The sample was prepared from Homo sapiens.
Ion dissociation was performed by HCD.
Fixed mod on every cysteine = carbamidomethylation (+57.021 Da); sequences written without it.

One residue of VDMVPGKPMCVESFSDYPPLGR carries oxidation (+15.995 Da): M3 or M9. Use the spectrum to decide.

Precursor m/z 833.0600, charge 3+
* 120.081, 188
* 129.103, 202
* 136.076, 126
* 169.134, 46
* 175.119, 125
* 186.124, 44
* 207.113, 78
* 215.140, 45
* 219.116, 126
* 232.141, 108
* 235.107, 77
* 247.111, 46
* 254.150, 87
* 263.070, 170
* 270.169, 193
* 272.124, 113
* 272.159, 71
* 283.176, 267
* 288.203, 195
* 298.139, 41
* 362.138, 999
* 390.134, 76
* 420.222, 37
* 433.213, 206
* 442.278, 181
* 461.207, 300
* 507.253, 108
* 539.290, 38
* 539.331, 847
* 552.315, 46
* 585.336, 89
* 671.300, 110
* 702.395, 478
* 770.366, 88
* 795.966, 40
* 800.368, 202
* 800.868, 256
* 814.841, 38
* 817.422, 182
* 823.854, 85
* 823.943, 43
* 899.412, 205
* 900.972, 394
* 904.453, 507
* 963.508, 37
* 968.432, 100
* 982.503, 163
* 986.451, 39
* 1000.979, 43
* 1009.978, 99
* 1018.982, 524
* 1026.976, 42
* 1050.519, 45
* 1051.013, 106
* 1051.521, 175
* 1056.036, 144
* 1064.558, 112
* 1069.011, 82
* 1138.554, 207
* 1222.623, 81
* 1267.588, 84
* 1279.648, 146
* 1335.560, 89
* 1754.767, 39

So it is M3: VDM[Oxidation]VPGKPMCVESFSDYPPLGR. Evidence: b3 at 362.138, b4 at 461.207 and y18 2+ at 1018.982. Fits M3. Does not fit M9.

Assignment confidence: confident
Annotation:
- F immonium, 120.08
- Y immonium, 136.08
- y1, 175.12
- int GK, 186.12
- int SF-CO, 207.11
- int M[Oxidation]V-CO, 219.12
- y2, 232.14
- int SF, 235.11
- int M[Oxidation]V, 247.11
- int VPG, 254.15
- int DM[Oxidation], 263.07
- y5 2+, 270.17
- int PGK, 283.18
- b3-CH4SO, 298.14
- b3, 362.14
- a4, 433.21
- y4, 442.28
- b4, 461.21
- y5, 539.33
- b12-H2O 2+, 671.30
- y6, 702.40
- y7, 817.42
- y8, 904.45
- y18-H2O 2+, 1009.98
- y18 2+, 1018.98
- y9, 1051.52
- y10, 1138.55
- y11, 1267.59